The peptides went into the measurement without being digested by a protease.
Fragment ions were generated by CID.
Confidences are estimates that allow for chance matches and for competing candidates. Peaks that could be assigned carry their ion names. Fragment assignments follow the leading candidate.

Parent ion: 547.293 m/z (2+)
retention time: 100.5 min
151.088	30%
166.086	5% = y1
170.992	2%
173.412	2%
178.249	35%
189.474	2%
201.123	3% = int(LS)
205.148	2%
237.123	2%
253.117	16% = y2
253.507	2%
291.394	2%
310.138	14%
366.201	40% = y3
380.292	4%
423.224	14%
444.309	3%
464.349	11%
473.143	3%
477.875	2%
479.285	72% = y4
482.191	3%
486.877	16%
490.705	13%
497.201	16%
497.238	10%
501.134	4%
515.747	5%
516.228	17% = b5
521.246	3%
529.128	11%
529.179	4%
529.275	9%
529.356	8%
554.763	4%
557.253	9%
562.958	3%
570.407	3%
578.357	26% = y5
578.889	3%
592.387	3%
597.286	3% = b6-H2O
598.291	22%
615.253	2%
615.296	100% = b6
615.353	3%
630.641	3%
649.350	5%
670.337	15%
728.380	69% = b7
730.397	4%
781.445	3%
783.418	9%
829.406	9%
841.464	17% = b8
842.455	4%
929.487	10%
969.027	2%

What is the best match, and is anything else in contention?
GELSEVILSF (very strong, 99%)
Likely also present: AELDQLLSGF/2 at m/z 546.78, with y3 310.14, y4 423.22, b5 557.25, b6 670.34, b7 783.42